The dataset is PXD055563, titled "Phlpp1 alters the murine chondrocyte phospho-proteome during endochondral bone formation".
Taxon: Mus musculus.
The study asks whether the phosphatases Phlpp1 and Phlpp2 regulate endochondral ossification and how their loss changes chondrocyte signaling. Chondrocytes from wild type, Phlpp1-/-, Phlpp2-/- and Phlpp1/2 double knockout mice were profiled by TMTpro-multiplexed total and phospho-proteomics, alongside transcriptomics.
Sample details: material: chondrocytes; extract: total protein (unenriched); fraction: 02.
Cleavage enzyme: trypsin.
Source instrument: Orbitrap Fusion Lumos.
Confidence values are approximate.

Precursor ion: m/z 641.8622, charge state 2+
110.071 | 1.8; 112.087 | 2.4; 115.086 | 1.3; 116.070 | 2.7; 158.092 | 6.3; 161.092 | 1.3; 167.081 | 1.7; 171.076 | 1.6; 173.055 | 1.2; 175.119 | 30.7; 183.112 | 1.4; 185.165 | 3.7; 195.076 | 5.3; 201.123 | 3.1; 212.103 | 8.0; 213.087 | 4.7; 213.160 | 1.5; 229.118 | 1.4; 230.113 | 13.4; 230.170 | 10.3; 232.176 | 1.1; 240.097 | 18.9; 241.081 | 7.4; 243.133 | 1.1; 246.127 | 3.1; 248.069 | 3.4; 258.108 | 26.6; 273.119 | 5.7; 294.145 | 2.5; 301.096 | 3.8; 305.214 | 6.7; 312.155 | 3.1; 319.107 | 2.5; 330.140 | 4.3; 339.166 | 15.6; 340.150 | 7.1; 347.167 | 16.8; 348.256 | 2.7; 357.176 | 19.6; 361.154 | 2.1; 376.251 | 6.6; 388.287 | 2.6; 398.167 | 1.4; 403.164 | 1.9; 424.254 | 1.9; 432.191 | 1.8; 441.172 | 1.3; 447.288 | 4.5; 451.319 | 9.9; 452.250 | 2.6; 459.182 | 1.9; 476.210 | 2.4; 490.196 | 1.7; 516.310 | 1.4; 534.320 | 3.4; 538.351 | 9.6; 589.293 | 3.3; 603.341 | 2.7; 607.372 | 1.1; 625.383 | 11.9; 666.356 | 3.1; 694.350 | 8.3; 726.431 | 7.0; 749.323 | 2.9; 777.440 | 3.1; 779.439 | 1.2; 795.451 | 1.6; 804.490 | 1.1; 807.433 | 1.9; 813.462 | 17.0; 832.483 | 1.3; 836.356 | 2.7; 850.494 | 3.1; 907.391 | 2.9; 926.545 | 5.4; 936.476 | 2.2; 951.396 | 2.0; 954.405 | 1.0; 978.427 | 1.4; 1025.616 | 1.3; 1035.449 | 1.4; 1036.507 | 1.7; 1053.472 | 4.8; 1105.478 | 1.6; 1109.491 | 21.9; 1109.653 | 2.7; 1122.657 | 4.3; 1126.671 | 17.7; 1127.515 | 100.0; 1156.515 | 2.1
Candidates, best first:
1. QEVISTSSK[TMTpro] (prob. 0.99)
Modifications: a TMTpro tag on K9
Chemical formula: C48[13C]7H96N12[15N]2O20
Calculated mass: 1281.7101 Da
Share of listed intensity explained: 33%
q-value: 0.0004
From protein: Small ribosomal subunit protein RACK1 (Rack1, P68040)
Location: 272-280
Organism: Mus musculus
Order taken from the database: Q1-E2
Ion assignments: [(258.108, "b2"), (357.176, "b3"), (240.097, "b2-H2O"), (813.462, "y5"), (339.166, "b3-H2O"), (230.113, "a2"), (625.383, "y3"), (451.319, "y1"), (538.351, "y2"), (241.081, "b2-NH3"), (340.150, "b3-NH3"), (726.431, "y4"), (305.214, "tag ion"), (926.545, "y6"), (452.250, "b4-H2O"), (795.451, "y5-H2O"), (1025.616, "y7"), (607.372, "y3-H2O")]